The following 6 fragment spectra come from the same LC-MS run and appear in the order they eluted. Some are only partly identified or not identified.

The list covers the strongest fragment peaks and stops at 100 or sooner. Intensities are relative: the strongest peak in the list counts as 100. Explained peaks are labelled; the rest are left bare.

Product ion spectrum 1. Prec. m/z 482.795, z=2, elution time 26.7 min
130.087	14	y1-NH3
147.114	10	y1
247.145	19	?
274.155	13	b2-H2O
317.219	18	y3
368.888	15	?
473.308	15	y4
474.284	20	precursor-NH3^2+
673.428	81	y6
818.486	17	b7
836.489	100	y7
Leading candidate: KYTVK[Formyl]GLK [strong, 85%] / none of these [very weak, 15%]
Formula: C45H77N11O12

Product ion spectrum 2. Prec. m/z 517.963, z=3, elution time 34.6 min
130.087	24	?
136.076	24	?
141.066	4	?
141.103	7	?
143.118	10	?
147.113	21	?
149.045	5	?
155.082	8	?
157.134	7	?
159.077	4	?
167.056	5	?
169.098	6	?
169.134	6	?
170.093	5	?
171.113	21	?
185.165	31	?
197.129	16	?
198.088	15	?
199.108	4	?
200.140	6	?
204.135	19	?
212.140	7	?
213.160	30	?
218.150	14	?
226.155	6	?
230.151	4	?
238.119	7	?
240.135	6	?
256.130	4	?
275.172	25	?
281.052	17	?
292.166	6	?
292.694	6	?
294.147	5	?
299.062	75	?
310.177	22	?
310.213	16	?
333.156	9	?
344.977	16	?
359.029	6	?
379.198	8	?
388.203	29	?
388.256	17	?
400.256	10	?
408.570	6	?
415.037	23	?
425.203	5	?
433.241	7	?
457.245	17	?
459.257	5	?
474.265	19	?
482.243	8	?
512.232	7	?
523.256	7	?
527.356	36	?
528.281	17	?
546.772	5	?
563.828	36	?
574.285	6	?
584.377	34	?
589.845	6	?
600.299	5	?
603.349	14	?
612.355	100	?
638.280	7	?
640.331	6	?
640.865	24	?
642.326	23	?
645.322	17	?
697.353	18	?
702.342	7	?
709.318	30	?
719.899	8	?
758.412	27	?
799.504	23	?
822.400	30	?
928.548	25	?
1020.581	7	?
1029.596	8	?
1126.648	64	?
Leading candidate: unidentified

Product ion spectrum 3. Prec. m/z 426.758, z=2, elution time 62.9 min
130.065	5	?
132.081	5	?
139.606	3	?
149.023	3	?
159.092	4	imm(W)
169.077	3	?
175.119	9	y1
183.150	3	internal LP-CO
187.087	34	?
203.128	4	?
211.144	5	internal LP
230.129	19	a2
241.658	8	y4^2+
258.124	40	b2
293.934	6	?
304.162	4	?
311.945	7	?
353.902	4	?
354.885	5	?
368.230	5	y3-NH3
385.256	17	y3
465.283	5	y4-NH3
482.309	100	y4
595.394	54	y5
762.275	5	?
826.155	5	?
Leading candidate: AWLPPLR [very strong, 98%]
Formula: C42H65N11O8

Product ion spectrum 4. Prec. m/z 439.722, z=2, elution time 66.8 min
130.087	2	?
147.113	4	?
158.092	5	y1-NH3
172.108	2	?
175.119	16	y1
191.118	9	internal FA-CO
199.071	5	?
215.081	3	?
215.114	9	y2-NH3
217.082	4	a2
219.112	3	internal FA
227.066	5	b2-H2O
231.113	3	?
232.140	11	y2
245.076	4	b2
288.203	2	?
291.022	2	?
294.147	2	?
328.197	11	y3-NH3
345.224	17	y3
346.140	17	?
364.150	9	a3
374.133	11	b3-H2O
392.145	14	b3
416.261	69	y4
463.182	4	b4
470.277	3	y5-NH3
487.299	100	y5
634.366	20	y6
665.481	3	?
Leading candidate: [Formyl]-DTFAALGR [strong, 85%] / none of these [very weak, 15%]
Formula: C38H59N11O13

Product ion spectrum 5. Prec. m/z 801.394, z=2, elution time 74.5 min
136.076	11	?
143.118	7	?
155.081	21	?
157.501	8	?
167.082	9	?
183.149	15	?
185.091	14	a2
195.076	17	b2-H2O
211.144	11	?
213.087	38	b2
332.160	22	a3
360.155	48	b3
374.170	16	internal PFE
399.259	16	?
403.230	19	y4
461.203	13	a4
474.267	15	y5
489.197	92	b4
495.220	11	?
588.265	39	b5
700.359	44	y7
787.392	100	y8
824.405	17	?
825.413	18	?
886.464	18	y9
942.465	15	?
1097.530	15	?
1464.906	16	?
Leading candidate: [Formyl]-SPFEVQVSPEAGAQK [strong, 90%]
Formula: C70H108N18O25

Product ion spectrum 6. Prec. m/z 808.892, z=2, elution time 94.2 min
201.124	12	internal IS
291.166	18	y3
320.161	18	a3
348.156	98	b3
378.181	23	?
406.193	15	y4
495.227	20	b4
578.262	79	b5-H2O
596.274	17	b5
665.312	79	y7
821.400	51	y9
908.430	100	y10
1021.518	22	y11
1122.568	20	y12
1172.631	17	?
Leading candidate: [Formyl]-TAFFTISGVSTADSGK [strong, 90%]
Formula: C71H109N17O26

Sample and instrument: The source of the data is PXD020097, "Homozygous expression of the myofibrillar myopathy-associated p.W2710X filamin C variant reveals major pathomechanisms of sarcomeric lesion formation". Sample: Mus musculus. Laser microdissection of type I and II soleus fiber sarcoplasm; formic acid lysis, reduction/alkylation, tryptic digestion; ~200 ng peptides on UltiMate 3000 nano LC coupled to Q Exactive, label-free DDA; Mascot search, spectral counting. Conditions of this sample: material: soleus muscle fiber sarcoplasm, laser-microdissected; extract: tryptic digest. The protein sample was treated with trypsin for digestion. Instrument | Q Exactive.